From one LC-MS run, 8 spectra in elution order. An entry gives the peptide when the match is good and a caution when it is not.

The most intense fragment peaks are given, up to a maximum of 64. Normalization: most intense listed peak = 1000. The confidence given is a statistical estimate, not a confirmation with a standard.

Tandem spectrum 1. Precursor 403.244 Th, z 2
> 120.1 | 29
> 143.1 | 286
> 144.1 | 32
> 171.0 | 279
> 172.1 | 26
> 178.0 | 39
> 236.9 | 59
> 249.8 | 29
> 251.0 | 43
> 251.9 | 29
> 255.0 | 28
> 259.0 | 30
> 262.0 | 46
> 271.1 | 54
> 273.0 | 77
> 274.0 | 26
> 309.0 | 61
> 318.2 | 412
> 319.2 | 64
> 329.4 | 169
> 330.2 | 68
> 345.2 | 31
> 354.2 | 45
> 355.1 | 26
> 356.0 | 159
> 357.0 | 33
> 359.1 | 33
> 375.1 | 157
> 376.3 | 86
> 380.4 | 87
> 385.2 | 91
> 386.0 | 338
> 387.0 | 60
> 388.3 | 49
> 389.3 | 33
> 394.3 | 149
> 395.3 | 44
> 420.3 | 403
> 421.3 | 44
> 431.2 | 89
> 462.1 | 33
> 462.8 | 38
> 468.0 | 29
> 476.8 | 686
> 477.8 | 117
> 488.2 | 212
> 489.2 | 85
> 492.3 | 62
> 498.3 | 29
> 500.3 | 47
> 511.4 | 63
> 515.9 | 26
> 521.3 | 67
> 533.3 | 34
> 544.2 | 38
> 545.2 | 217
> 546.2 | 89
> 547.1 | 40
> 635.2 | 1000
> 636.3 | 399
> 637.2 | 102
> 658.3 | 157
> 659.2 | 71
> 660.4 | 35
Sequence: GLFIIDK
Estimated probability: 65%
Next best: none found
Annotated peaks:
> 120.1 | 29 "imm. F"
> 143.1 | 286 "a2"
> 144.1 | 32 "n/a"
> 171.0 | 279 "b2"
> 172.1 | 26 "n/a"
> 178.0 | 39 "n/a"
> 236.9 | 59 "n/a"
> 249.8 | 29 "n/a"
> 251.0 | 43 "n/a"
> 251.9 | 29 "n/a"
> 255.0 | 28 "n/a"
> 259.0 | 30 "n/a"
> 262.0 | 46 "y2"
> 271.1 | 54 "n/a"
> 273.0 | 77 "n/a"
> 274.0 | 26 "n/a"
> 309.0 | 61 "n/a"
> 318.2 | 412 "b3 or y5²⁺"
> 319.2 | 64 "n/a"
> 329.4 | 169 "n/a"
> 330.2 | 68 "n/a"
> 345.2 | 31 "n/a"
> 354.2 | 45 "n/a"
> 355.1 | 26 "n/a"
> 356.0 | 159 "n/a"
> 357.0 | 33 "n/a"
> 359.1 | 33 "n/a"
> 375.1 | 157 "y3"
> 376.3 | 86 "n/a"
> 380.4 | 87 "n/a"
> 385.2 | 91 "n/a"
> 386.0 | 338 "n/a"
> 387.0 | 60 "n/a"
> 388.3 | 49 "n/a"
> 389.3 | 33 "n/a"
> 394.3 | 149 "p-H2O²⁺"
> 395.3 | 44 "n/a"
> 420.3 | 403 "n/a"
> 421.3 | 44 "n/a"
> 431.2 | 89 "b4"
> 462.1 | 33 "n/a"
> 462.8 | 38 "n/a"
> 468.0 | 29 "n/a"
> 476.8 | 686 "n/a"
> 477.8 | 117 "n/a"
> 488.2 | 212 "y4"
> 489.2 | 85 "y4 13C"
> 492.3 | 62 "n/a"
> 498.3 | 29 "n/a"
> 500.3 | 47 "n/a"
> 511.4 | 63 "n/a"
> 515.9 | 26 "n/a"
> 521.3 | 67 "n/a"
> 533.3 | 34 "n/a"
> 544.2 | 38 "b5"
> 545.2 | 217 "n/a"
> 546.2 | 89 "n/a"
> 547.1 | 40 "n/a"
> 635.2 | 1000 "y5"
> 636.3 | 399 "y5 13C"
> 637.2 | 102 "n/a"
> 658.3 | 157 "n/a"
> 659.2 | 71 "n/a"
> 660.4 | 35 "n/a"

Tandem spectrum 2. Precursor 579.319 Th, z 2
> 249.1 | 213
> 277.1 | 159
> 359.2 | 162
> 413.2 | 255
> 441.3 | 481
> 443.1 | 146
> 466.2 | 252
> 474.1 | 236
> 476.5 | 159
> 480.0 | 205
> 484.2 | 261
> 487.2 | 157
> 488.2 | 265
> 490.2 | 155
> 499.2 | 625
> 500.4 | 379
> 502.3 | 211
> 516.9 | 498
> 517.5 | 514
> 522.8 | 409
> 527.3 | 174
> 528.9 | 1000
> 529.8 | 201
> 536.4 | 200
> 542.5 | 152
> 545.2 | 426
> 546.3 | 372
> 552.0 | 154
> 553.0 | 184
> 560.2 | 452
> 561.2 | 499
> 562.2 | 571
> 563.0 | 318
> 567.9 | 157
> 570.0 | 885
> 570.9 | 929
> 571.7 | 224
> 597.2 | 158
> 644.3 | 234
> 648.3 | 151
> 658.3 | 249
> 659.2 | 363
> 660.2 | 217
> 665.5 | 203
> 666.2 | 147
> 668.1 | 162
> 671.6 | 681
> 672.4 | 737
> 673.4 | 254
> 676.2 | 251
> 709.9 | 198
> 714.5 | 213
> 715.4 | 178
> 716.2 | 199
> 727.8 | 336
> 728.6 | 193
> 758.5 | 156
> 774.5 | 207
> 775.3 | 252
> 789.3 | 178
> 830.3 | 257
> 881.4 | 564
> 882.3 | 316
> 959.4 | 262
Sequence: not identified

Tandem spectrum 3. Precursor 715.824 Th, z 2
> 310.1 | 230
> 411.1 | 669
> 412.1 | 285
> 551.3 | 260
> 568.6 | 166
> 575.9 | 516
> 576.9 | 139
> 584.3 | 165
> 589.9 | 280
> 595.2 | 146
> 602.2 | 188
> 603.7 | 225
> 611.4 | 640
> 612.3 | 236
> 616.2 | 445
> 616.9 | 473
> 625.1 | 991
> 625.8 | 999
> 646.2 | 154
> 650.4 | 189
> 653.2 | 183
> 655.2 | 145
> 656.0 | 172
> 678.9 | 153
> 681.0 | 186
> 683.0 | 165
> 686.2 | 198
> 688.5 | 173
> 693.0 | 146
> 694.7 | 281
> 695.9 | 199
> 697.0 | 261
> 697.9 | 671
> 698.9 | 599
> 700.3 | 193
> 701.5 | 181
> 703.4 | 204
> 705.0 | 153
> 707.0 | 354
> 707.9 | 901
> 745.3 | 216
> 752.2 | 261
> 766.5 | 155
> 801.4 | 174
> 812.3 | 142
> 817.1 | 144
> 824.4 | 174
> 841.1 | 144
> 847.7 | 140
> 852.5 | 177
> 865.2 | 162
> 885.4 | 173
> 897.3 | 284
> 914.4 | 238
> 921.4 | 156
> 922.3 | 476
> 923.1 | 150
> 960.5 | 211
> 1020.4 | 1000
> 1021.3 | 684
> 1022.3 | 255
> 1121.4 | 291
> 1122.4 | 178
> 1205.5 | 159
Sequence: not identified

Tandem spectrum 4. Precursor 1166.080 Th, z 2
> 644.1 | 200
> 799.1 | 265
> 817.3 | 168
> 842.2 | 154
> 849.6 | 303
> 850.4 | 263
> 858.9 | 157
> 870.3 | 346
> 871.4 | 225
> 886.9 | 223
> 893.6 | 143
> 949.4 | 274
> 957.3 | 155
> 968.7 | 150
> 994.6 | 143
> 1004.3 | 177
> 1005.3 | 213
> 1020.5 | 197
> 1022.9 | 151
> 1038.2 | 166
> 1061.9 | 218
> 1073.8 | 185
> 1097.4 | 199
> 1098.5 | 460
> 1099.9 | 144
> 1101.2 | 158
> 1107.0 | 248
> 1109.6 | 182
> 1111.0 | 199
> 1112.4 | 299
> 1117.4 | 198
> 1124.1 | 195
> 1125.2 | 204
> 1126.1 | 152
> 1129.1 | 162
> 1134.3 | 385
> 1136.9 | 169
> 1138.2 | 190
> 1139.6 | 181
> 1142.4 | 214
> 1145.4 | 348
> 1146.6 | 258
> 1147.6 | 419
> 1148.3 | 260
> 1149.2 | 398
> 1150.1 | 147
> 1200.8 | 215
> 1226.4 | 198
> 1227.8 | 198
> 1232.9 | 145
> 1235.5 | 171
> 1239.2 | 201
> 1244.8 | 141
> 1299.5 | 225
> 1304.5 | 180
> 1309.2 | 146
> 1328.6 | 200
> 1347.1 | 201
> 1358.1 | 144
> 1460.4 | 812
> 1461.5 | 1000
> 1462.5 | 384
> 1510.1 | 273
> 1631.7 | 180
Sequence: unknown

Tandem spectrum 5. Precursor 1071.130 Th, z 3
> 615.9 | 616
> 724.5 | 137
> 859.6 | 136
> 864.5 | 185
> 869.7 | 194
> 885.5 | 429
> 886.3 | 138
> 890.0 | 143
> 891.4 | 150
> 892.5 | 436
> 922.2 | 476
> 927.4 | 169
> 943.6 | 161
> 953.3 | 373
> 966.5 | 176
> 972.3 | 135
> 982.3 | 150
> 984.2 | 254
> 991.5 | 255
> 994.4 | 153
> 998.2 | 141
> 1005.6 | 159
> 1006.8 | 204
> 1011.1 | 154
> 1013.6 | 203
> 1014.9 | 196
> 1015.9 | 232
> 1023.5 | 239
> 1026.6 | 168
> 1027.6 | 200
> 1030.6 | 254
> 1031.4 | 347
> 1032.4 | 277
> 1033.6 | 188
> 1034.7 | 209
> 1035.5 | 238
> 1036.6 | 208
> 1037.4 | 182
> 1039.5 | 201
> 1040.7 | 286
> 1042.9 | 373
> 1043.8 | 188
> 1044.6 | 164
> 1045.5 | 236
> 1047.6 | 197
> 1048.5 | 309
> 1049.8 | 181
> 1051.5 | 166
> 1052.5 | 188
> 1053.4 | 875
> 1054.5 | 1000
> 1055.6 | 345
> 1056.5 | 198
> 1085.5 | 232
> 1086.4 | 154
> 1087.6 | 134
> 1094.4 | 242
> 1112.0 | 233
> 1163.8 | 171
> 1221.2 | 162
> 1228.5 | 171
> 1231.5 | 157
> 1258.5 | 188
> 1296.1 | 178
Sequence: not identified

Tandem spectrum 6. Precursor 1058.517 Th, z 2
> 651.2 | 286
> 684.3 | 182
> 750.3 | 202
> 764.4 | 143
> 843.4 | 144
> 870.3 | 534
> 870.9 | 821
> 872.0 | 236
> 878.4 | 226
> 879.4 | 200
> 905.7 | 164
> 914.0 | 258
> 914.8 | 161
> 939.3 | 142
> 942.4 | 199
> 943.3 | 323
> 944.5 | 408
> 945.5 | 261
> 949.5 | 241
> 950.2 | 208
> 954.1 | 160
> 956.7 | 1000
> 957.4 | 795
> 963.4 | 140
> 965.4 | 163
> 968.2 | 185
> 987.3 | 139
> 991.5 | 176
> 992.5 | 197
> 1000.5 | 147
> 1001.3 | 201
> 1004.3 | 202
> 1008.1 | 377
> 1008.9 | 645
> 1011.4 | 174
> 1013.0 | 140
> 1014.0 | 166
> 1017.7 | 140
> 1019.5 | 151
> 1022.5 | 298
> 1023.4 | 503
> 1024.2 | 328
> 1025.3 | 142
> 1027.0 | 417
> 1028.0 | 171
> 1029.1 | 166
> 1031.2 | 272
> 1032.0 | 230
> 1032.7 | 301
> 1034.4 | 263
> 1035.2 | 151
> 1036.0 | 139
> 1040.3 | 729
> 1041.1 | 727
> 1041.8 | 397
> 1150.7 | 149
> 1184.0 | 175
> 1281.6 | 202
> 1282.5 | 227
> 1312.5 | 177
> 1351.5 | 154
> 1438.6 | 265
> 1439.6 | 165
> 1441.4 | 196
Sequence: ILFTSLC(cam)HSDVYFWEAK
Estimated probability: 50%
Next best: none found
Annotated peaks:
> 651.2 | 286 "n/a"
> 684.3 | 182 "n/a"
> 750.3 | 202 "n/a"
> 764.4 | 143 "n/a"
> 843.4 | 144 "y6"
> 870.3 | 534 "n/a"
> 870.9 | 821 "n/a"
> 872.0 | 236 "n/a"
> 878.4 | 226 "n/a"
> 879.4 | 200 "n/a"
> 905.7 | 164 "n/a"
> 914.0 | 258 "n/a"
> 914.8 | 161 "n/a"
> 939.3 | 142 "n/a"
> 942.4 | 199 "y7"
> 943.3 | 323 "n/a"
> 944.5 | 408 "n/a"
> 945.5 | 261 "n/a"
> 949.5 | 241 "n/a"
> 950.2 | 208 "n/a"
> 954.1 | 160 "n/a"
> 956.7 | 1000 "n/a"
> 957.4 | 795 "n/a"
> 963.4 | 140 "n/a"
> 965.4 | 163 "n/a"
> 968.2 | 185 "n/a"
> 987.3 | 139 "n/a"
> 991.5 | 176 "n/a"
> 992.5 | 197 "n/a"
> 1000.5 | 147 "n/a"
> 1001.3 | 201 "n/a"
> 1004.3 | 202 "n/a"
> 1008.1 | 377 "n/a"
> 1008.9 | 645 "n/a"
> 1011.4 | 174 "n/a"
> 1013.0 | 140 "n/a"
> 1014.0 | 166 "n/a"
> 1017.7 | 140 "n/a"
> 1019.5 | 151 "n/a"
> 1022.5 | 298 "n/a"
> 1023.4 | 503 "n/a"
> 1024.2 | 328 "n/a"
> 1025.3 | 142 "n/a"
> 1027.0 | 417 "n/a"
> 1028.0 | 171 "n/a"
> 1029.1 | 166 "n/a"
> 1031.2 | 272 "n/a"
> 1032.0 | 230 "n/a"
> 1032.7 | 301 "n/a"
> 1034.4 | 263 "n/a"
> 1035.2 | 151 "n/a"
> 1036.0 | 139 "n/a"
> 1040.3 | 729 "n/a"
> 1041.1 | 727 "n/a"
> 1041.8 | 397 "n/a"
> 1150.7 | 149 "n/a"
> 1184.0 | 175 "n/a"
> 1281.6 | 202 "y10"
> 1282.5 | 227 "n/a"
> 1312.5 | 177 "n/a"
> 1351.5 | 154 "n/a"
> 1438.6 | 265 "n/a"
> 1439.6 | 165 "n/a"
> 1441.4 | 196 "y11"

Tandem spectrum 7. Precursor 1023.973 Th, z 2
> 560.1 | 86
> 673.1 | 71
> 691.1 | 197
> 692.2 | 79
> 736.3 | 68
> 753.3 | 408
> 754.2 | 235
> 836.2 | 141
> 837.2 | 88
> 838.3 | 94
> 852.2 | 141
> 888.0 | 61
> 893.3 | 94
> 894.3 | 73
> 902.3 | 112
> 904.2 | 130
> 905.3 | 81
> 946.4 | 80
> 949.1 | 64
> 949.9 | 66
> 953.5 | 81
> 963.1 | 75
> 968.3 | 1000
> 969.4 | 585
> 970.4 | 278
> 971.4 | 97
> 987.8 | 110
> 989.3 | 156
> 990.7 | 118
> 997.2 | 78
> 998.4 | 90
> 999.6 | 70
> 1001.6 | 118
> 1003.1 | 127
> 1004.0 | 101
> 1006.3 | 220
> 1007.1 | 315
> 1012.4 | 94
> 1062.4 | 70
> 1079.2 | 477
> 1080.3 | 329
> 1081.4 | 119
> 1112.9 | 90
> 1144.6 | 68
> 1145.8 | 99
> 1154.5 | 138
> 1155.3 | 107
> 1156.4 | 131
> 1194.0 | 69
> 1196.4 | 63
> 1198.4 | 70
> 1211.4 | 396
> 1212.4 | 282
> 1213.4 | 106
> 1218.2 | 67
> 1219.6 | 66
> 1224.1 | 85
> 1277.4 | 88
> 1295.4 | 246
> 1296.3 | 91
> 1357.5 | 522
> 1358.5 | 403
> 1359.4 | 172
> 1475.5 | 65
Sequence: MLAEEMMGWPNLEAEAPK
Estimated probability: 35%
Next best: none found
Annotated peaks:
> 560.1 | 86 "n/a"
> 673.1 | 71 "n/a"
> 691.1 | 197 "n/a"
> 692.2 | 79 "n/a"
> 736.3 | 68 "n/a"
> 753.3 | 408 "n/a"
> 754.2 | 235 "n/a"
> 836.2 | 141 "b7"
> 837.2 | 88 "b7 13C"
> 838.3 | 94 "n/a"
> 852.2 | 141 "n/a"
> 888.0 | 61 "n/a"
> 893.3 | 94 "b8"
> 894.3 | 73 "n/a"
> 902.3 | 112 "n/a"
> 904.2 | 130 "n/a"
> 905.3 | 81 "n/a"
> 946.4 | 80 "n/a"
> 949.1 | 64 "n/a"
> 949.9 | 66 "n/a"
> 953.5 | 81 "n/a"
> 963.1 | 75 "n/a"
> 968.3 | 1000 "y9"
> 969.4 | 585 "y9 13C"
> 970.4 | 278 "n/a"
> 971.4 | 97 "n/a"
> 987.8 | 110 "n/a"
> 989.3 | 156 "n/a"
> 990.7 | 118 "n/a"
> 997.2 | 78 "n/a"
> 998.4 | 90 "n/a"
> 999.6 | 70 "n/a"
> 1001.6 | 118 "n/a"
> 1003.1 | 127 "n/a"
> 1004.0 | 101 "n/a"
> 1006.3 | 220 "n/a"
> 1007.1 | 315 "n/a"
> 1012.4 | 94 "n/a"
> 1062.4 | 70 "n/a"
> 1079.2 | 477 "b9"
> 1080.3 | 329 "b9 13C"
> 1081.4 | 119 "n/a"
> 1112.9 | 90 "n/a"
> 1144.6 | 68 "n/a"
> 1145.8 | 99 "n/a"
> 1154.5 | 138 "y10"
> 1155.3 | 107 "y10 13C"
> 1156.4 | 131 "n/a"
> 1194.0 | 69 "n/a"
> 1196.4 | 63 "n/a"
> 1198.4 | 70 "n/a"
> 1211.4 | 396 "y11"
> 1212.4 | 282 "y11 13C"
> 1213.4 | 106 "n/a"
> 1218.2 | 67 "n/a"
> 1219.6 | 66 "n/a"
> 1224.1 | 85 "n/a"
> 1277.4 | 88 "n/a"
> 1295.4 | 246 "n/a"
> 1296.3 | 91 "n/a"
> 1357.5 | 522 "n/a"
> 1358.5 | 403 "n/a"
> 1359.4 | 172 "n/a"
> 1475.5 | 65 "n/a"

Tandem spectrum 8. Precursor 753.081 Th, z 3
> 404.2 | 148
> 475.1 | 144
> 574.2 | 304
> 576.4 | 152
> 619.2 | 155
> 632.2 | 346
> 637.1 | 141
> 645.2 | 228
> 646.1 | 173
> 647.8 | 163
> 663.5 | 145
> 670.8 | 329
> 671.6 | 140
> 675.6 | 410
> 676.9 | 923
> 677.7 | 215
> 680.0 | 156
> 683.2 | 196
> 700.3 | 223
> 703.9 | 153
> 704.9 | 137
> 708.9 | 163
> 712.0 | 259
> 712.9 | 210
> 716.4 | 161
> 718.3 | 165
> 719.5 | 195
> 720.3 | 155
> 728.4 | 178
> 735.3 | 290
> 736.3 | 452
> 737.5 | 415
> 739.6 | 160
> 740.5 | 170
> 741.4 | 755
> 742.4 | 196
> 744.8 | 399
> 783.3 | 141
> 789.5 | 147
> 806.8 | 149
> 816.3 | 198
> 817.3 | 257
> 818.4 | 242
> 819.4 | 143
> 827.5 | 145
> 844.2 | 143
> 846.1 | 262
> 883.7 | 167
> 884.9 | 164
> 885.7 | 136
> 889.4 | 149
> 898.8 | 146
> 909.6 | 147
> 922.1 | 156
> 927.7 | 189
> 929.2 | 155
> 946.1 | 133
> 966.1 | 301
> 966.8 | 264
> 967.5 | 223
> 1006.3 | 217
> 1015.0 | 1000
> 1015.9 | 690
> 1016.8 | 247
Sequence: none found

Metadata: The protein sample was treated with trypsin for digestion. Precursors were fragmented using CID. Fragment masses are of low resolution, good to about 0.5 m/z.